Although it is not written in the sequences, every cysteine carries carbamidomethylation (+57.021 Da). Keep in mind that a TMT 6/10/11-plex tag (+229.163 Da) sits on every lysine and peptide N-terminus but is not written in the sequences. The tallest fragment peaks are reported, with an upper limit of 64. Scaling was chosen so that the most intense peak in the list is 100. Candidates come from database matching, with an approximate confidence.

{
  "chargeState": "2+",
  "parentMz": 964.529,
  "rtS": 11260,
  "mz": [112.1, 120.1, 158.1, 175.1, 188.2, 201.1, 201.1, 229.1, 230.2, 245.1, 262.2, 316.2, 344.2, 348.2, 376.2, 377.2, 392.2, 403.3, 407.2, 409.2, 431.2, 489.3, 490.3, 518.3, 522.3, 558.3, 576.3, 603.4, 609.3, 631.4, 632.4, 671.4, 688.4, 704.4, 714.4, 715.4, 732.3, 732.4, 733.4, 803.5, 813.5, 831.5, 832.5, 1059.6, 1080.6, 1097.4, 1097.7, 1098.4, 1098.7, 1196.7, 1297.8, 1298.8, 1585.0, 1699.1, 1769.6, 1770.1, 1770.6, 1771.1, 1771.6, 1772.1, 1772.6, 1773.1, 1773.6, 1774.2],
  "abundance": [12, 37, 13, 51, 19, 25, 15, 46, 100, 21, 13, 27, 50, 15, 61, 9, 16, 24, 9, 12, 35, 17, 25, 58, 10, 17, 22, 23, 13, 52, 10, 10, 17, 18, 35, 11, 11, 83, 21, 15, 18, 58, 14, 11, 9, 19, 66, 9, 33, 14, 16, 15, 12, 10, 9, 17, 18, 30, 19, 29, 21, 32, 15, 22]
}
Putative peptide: NSSLTVPMFLSLFSR
Probability correct: 99%
PTMs: only the fixed ones | Chemical formula: C85[13C]4H143N20[15N]O24S | Backbone bonds with an ion: 12 of 14 | Protein match: Myb-binding protein 1A (Mybbp1a, Q7TPV4) | Location: 985-999 | Observed mass: 1927.043 Da | Residues the ladder does not order: P7-M8, F9-L10
Peaks accounted for: immonium F (120.1); y1-NH3 (158.1); y1 (175.1); y2-NH3 (245.1); y2 (262.2); a1 (316.2); b1 (344.2); y3-NH3 (392.2); a2 (403.3); y3 (409.2); b2 (431.2); a3 (490.3); b3 (518.3); y4 (522.3); a4 (603.4); y5 (609.3); b4 (631.4); b4 13C (632.4); a5 or y6-H2O (704.4); b5-H2O (714.4); b5 (732.4); b5 13C (733.4); a6 (803.5); b6-H2O (813.5); b6 (831.5); b6 13C (832.5); b8 (1059.6); y9-NH3 (1080.6); y9 (1097.7); y10 (1196.7); y11 (1297.8); y11 13C (1298.8)

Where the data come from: Species: Mus musculus. Digestion was done with trypsin. Peptides were fragmented with HCD and the spectra were recorded on LTQ Orbitrap Elite. Fragment m/z values are accurate only to about 0.5.